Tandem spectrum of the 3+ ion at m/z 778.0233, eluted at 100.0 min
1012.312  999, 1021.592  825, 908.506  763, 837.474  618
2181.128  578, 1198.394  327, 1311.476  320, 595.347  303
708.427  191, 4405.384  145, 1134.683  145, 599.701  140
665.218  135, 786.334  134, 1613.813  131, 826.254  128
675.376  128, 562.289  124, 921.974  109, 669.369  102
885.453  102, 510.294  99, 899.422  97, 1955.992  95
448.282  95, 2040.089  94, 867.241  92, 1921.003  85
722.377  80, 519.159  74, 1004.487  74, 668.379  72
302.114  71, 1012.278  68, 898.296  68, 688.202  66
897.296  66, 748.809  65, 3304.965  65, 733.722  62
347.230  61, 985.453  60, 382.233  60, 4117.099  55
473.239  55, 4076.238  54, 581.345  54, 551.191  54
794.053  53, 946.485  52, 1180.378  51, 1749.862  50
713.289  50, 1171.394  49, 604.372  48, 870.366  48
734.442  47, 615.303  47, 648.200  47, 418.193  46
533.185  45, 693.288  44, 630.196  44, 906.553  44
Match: FC(+57.02)GGEDC(+57.02)ADWLLAEIFTLSK
Probability: 50%
Also possible: FC(+57.02)GGEDC(+57.02)ADWILAEIFTLSK (50%)
Mass alone cannot separate the I and L versions.
Fragment assignments (first sequence):
1012.312  999 (b9), 1021.592  825 (y9), 908.506  763 (y8), 837.474  618 (y7)
2181.128  578 (unknown), 1198.394  327 (b10), 1311.476  320 (b11), 595.347  303 (y5)
708.427  191 (y6), 4405.384  145 (unknown), 1134.683  145 (y10), 599.701  140 (unknown)
665.218  135 (unknown), 786.334  134 (unknown), 1613.813  131 (unknown), 826.254  128 (b7)
675.376  128 (unknown), 562.289  124 (unknown), 921.974  109 (unknown), 669.369  102 (unknown)
885.453  102 (unknown), 510.294  99 (unknown), 899.422  97 (unknown), 1955.992  95 (unknown)
448.282  95 (y4), 2040.089  94 (unknown), 867.241  92 (unknown), 1921.003  85 (unknown)
722.377  80 (unknown), 519.159  74 (unknown), 1004.487  74 (y18-NH3^2+), 668.379  72 (unknown)
302.114  71 (internal DW), 1012.278  68 (unknown), 898.296  68 (b8 iso1), 688.202  66 (unknown)
897.296  66 (b8), 748.809  65 (unknown), 3304.965  65 (unknown), 733.722  62 (unknown)
347.230  61 (y3), 985.453  60 (unknown), 382.233  60 (unknown), 4117.099  55 (unknown)
473.239  55 (unknown), 4076.238  54 (unknown), 581.345  54 (unknown), 551.191  54 (b5)
794.053  53 (unknown), 946.485  52 (unknown), 1180.378  51 (b10-H2O), 1749.862  50 (unknown)
713.289  50 (unknown), 1171.394  49 (unknown), 604.372  48 (unknown), 870.366  48 (unknown)
734.442  47 (unknown), 615.303  47 (unknown), 648.200  47 (b6-H2O), 418.193  46 (unknown)
533.185  45 (b5-H2O), 693.288  44 (unknown), 630.196  44 (unknown), 906.553  44 (unknown)

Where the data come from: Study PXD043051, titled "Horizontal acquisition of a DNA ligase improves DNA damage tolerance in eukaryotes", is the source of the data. The sample derives from Adineta vaga. Recorded for this sample: material: whole animal soluble protein extract. Cleaved with trypsin. Acquired on timsTOF Pro.